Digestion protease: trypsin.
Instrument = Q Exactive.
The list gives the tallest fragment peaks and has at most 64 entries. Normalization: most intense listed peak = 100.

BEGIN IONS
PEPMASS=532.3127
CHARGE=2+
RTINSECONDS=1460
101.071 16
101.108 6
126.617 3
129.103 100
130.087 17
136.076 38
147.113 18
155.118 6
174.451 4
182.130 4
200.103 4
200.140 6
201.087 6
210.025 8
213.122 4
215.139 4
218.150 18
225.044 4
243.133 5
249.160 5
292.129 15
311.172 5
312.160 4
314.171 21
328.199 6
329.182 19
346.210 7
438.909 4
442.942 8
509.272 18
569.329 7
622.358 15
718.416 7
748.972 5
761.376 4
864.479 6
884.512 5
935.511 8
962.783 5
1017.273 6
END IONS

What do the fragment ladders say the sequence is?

The precursor is at m/z 532.3127, its charge is 2+, and its neutral mass is 1062.611 Da.

y ions in order from the C-terminus, measured from water plus a proton (19.018):
y1 147.113: +128.095 = K
y2 218.150: +71.037 = A
y3 346.210: +128.060 = Q
y4 509.272: +163.062 = Y
y5 622.358: +113.086 = L/I
y7 864.479: +242.121 = a gap that may be E + L/I, or K + N, or N + Q (this step gives no order)
y8 935.511: +71.032 = A
Step from the last y ion to MH+: 128.11 = K

Starting from a proton (1.007), the b series reads from the N-terminus:
b2 200.140: +199.133 = a gap that may be A + K (this step gives no order)
b3 329.182: +129.042 = E
b 718.416: +389.234 = a gap of unknown composition
From the last b ion to the whole peptide (MH+ - H2O): 327.19 = a gap of unknown composition

Between the cleavages of b 329.182 and y 622.358, by the precursor mass: 113.09 = L/I

Spectrum assigned to KAEILYQAK (calc. 1062.607 Da). The steps do not tell L from I, so the letters chosen there are not shown by the ladders.

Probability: 0.99
Annotated peaks: 147.11 -> y1 | 218.15 -> y2 | 346.21 -> y3 | 509.27 -> y4 | 622.36 -> y5 | 864.48 -> y7 | 935.51 -> y8 | 200.14 -> b2 | 329.18 -> b3 | 718.42 -> b6 | 129.10 -> y1-H2O | 130.09 -> y1-NH3 | 328.20 -> y3-H2O | 182.13 -> b2-H2O | 311.17 -> b3-H2O | 312.16 -> b3-NH3 | 213.12 -> b4-NH3^2 | 101.11 -> a1 | 200.10 -> internal QA | 201.09 -> internal AE | 215.14 -> internal EI-CO | 243.13 -> internal EI | 292.13 -> internal YQ | 314.17 -> internal AEI | 101.07 -> imm Q | 136.08 -> imm Y